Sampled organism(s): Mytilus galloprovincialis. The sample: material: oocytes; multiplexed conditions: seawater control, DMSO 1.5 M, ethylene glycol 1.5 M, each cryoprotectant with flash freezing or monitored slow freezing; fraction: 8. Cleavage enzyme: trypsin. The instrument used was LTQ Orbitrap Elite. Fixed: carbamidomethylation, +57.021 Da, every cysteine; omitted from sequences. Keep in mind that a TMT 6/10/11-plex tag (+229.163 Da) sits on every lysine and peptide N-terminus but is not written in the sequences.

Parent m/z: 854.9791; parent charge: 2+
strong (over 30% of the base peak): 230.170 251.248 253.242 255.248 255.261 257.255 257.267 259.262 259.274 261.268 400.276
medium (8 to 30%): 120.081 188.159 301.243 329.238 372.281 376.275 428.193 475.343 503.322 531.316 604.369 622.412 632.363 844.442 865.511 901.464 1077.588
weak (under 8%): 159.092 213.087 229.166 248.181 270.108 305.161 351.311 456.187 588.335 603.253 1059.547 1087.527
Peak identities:
120.08 → imm(F)
159.09 → imm(W)
230.17 → whole tag
270.11 → int(PDG)
301.24 → a1
329.24 → b1
372.28 → a2
376.28 → y1
400.28 → b2
456.19 → int(PDGW)
475.34 → y2
503.32 → a3
531.32 → b3
603.25 → int(PDGWF)
604.37 → a4
622.41 → y3
632.36 → b4
844.44 → b6
865.51 → y5
901.46 → b7
1077.59 → y7
Proposed peptide: VAMTPDGWFVK
P(correct): 0.99
Other candidates: none found
Mods: only the fixed ones; Calculated monoisotopic mass: 1707.9424 Da; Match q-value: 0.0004; Protein: Niemann-Pick C1 protein (MGAL_10B056956, A0A8B6FCZ5); Residues: 527-537; Organism: Mytilus galloprovincialis; Order not fixed by the main ion series: P5-D6